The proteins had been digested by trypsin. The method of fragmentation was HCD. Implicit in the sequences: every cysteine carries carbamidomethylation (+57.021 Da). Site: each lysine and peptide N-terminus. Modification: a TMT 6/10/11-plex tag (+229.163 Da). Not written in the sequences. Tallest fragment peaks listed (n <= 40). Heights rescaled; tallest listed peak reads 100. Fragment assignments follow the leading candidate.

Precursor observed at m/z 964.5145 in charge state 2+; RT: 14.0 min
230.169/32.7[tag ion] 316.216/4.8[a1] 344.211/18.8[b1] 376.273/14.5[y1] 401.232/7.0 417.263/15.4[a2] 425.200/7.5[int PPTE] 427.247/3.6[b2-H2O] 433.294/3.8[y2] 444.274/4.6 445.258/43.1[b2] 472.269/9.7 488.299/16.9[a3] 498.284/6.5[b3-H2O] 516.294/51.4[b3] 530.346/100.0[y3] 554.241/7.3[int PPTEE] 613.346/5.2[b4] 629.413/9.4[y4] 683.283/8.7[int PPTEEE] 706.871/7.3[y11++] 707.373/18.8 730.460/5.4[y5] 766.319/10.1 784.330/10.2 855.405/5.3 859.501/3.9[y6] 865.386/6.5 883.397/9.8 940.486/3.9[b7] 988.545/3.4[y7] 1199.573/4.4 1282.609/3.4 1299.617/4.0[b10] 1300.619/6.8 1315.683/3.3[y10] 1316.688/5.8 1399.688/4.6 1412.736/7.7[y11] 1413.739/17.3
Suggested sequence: NTAPPTEEETVPGK (prob. 99%)
Modifications: only the fixed ones | Molecular formula: C78[13C]8H140N18[15N]2O29 | Calculated mass: 1927.0304 Da | Precursor error: -8.3 ppm | Share of listed intensity explained: 76% | Bonds covered: 11 of 13 | Measured neutral mass: 1927.014 Da | Order not fixed by the main ion series: P5-E7